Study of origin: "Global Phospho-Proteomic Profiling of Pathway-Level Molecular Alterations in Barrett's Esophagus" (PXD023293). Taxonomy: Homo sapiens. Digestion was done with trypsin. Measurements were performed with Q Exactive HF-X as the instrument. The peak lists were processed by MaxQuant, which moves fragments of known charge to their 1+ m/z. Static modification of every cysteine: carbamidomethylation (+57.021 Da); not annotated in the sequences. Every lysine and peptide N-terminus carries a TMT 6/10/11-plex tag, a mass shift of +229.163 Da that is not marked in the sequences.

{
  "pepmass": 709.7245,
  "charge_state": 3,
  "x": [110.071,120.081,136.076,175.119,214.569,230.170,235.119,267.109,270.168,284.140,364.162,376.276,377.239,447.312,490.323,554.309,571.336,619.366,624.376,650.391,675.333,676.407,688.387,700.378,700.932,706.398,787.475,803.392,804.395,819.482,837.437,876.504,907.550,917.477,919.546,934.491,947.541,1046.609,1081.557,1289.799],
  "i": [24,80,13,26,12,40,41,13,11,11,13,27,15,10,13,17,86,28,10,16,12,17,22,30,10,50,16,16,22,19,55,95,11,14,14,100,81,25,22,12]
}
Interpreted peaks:
110.071,imm. H
120.081,imm. F
175.119,y1
230.170,cleaved tag
235.119,internal-PH
267.109,internal-HE
284.140,internal-PW
364.162,internal-PHE
377.239,b1
490.323,b2
554.309,y4-NH3
571.336,y4
619.366,b3
688.387,b4-H2O
700.378,y5
706.398,b4
819.482,b5
837.437,y6
876.504,b6
919.546,a7
934.491,y7
947.541,b7
1046.609,b8
1081.557,y8
Leading candidate: FLESLGAVFPHEPWLR
Certainty: 99%
Other possibilities: none found
Formula: C100[13C]4H152N23[15N]O24
Precursor error: +0.0 ppm
Intensity explained: 80%
Bond coverage: 13 of 15
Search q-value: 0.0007
Protein match: Phosphatidylinositol N-acetylglucosaminyltransferase subunit Q (PIGQ, Q9BRB3)
Location: 80-95
Protein's organism: Homo sapiens
Measured neutral mass: 2126.152 Da
Residues the ladder does not order: P13-L15